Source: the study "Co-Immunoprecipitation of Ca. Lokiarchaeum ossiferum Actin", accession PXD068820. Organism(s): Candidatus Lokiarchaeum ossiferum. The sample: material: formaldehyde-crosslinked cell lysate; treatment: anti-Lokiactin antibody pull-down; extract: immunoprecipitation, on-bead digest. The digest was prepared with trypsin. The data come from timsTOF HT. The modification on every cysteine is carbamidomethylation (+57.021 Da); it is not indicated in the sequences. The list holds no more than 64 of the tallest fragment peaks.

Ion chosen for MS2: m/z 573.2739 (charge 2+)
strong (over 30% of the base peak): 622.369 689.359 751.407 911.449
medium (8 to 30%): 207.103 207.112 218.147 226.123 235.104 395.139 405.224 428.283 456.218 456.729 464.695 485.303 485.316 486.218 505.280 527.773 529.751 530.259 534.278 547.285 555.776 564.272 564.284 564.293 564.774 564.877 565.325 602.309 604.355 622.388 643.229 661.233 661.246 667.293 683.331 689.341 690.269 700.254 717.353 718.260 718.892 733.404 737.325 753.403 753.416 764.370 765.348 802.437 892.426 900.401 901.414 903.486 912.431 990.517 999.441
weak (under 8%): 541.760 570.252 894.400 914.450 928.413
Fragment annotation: y8 (911.449); y7 (751.407); y6 (622.369); b9 (999.441); b5 (661.246); b6 (718.260); y2 (218.147); y9++ (529.751); a2 (207.112); y5 (485.303); y8++ (456.218); b2 (235.104); b8++ (464.695); b5-H2O (643.229); y7-H2O (733.404); p-H2O++ (564.272); y4 (428.283); b3 (395.139); a8 (900.401); int(HGPL) (405.224); b6-H2O (700.254); b8 (928.413); y8-NH3 (894.400)
Match: SFCEHGPLAK [near certain, 99%]
Elemental formula: C50H76N14O15S
Error: -0.2 ppm
Bond coverage: 8 of 9
Species: Candidatus Lokiarchaeum
Neutral mass: 1144.533 Da
Order not shown by the fragments: P7-L8